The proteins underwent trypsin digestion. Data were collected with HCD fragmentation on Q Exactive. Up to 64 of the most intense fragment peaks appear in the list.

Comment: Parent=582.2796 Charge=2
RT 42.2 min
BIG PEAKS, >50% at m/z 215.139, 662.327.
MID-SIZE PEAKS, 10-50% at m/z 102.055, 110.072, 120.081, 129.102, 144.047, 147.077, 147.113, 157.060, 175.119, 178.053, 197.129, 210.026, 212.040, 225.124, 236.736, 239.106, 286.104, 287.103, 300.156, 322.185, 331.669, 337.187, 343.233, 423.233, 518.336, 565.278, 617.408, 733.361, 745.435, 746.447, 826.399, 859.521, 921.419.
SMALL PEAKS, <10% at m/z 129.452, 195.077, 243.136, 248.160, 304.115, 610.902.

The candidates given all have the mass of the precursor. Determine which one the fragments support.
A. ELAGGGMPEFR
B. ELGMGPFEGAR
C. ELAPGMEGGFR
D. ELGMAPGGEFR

Option D, ELGMAPGGEFR.

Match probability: 0.99
Annotation: y1 175.119; y2 322.185; y5 565.278; y6 662.327; y6^2 331.669; y7 733.361; y9 921.419; b2 243.136; b3 300.156; b2-H2O 225.124; a1 102.055; a2 215.139; imm F 120.081